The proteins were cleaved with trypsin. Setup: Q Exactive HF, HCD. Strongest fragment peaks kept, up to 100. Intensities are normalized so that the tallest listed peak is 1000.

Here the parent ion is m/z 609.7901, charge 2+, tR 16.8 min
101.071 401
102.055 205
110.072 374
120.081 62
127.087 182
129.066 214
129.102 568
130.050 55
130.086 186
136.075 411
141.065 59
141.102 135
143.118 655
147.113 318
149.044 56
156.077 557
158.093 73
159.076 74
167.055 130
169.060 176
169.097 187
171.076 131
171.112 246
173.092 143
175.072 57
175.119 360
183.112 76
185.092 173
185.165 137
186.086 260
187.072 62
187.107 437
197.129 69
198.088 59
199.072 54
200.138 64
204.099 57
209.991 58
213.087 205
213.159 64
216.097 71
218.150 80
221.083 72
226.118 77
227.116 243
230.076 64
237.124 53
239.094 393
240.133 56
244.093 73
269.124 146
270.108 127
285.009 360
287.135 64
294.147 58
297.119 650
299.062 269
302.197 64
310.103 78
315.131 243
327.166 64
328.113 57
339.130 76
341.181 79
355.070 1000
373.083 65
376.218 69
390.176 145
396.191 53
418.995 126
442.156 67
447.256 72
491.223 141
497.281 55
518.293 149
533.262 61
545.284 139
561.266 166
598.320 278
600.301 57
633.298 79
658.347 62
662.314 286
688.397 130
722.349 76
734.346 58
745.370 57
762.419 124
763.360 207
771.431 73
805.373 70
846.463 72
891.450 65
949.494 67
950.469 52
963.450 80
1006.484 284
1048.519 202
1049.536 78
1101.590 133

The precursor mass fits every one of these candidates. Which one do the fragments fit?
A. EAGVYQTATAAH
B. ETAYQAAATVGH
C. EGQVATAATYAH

The answer is C.

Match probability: 99%
Fragment ions: 101.071 (immonium Q) | 102.055 (a1) | 110.072 (immonium H) | 136.075 (immonium Y) | 156.077 (y1) | 159.076 (a2) | 169.060 (b2-H2O) | 187.072 (b2) | 227.116 (y2) | 287.135 (a3) | 297.119 (b3-H2O) | 315.131 (b3) | 390.176 (y3) | 396.191 (b4-H2O) | 491.223 (y4) | 633.298 (y6) | 734.346 (y7) | 805.373 (y8)